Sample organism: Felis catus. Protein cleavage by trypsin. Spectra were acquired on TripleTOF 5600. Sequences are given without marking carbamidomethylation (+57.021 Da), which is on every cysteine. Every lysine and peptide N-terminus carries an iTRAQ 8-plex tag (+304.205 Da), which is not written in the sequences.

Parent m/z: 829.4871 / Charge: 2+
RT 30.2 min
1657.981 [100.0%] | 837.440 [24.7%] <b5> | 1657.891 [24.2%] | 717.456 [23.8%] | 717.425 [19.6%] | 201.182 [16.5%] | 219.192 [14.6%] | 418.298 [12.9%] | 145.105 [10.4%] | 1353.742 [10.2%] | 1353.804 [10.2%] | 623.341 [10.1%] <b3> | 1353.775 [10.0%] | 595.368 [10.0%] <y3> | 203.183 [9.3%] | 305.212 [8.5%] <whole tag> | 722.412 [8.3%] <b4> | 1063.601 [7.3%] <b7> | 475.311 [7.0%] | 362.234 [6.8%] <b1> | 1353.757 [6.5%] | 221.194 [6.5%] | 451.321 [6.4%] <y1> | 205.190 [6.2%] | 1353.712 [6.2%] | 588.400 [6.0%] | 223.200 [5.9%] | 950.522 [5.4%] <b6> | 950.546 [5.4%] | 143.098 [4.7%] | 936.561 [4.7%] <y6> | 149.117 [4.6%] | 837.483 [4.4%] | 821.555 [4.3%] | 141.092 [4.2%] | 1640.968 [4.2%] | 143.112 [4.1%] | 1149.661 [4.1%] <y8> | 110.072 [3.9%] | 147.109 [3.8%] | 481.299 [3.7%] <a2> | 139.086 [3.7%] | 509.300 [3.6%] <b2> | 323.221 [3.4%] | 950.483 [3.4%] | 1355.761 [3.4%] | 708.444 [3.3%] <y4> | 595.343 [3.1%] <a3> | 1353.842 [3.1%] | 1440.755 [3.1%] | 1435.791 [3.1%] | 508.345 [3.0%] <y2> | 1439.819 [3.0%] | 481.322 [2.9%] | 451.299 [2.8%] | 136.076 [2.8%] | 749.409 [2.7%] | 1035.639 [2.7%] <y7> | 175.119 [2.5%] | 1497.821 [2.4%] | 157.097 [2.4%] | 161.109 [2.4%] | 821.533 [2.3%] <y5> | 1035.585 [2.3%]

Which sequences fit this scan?
GFNVDLISGK 0.99